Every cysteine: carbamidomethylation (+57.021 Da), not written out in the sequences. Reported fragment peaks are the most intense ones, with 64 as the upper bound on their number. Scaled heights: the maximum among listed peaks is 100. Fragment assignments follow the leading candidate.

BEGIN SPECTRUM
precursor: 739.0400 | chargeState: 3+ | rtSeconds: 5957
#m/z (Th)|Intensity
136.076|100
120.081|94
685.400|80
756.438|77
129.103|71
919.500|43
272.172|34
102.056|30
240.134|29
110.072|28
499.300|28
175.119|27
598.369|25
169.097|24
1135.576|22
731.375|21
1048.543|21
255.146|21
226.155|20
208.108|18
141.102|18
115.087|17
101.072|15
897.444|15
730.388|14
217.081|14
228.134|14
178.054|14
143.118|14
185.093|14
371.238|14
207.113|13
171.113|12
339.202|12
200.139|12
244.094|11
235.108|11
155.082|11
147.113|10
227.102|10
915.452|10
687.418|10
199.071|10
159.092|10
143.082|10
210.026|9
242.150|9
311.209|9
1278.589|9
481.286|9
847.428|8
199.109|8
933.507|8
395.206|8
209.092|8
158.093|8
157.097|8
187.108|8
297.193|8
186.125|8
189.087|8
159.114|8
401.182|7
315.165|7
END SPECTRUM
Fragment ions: 175.12 = y1 +R | 272.17 = y2 +P | 371.24 = y3 +V | 186.13 = y3(2+) | 499.30 = y4 +Q | 598.37 = y5 +V | 685.40 = y6 +S | 756.44 = y7 +A | 919.50 = y8 +Y | 1048.54 = y9 +E | 1135.58 = y10 +S | 227.10 = b2 +Q(+0.98)P | 158.09 = y1-NH3 | 255.15 = y2-NH3 | 481.29 = y4-H2O | 209.09 = b2-H2O | 731.38 = b7-H2O | 915.45 = b9-H2O | 102.06 = a1 | 199.11 = a2 | 141.10 = internal PA-CO | 157.10 = internal PS-CO | 159.11 = internal SV-CO | 169.10 = internal PA | 185.09 = internal PS | 187.11 = internal SV | 189.09 = internal SE-CO | 199.07 = internal SE-H2O | 200.14 = internal VQ-CO | 207.11 = internal SF-CO | 217.08 = internal SE | 226.16 = internal PK | 228.13 = internal VQ | 235.11 = internal SF | 297.19 = internal APK | 315.17 = internal SVQ | 101.07 = immonium Q | 120.08 = immonium F | 136.08 = immonium Y
Top candidate: Q(+0.98)PAPKPEPSFSEYASVQVPR
Conf.: fairly high, 90%
Not ruled out: QPAPKPEPSFSEYASVQVPR picked at isotope +1 (very low, 10%)
Either deamidation, or the instrument picked a heavier isotope.
Mods: deamidation on Q1
Formula: C100H151N25O32
Error: +1.1 ppm
Explained intensity: 71%
Backbone bonds with an ion: 11 of 19
Source protein: Tyrosine-protein phosphatase non-receptor type substrate 1 (SIRPA, P78324)
Residues: 484-503

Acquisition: Sample organism: Homo sapiens. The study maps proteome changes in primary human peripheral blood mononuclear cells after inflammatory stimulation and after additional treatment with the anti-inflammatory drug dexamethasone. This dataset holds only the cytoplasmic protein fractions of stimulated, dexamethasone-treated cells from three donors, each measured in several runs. Sample details: material: peripheral blood mononuclear cells; treatment: inflammatory stimulation plus dexamethasone; extract: cytoplasmic proteins. Proteolysis was carried out with trypsin. These are HCD spectra.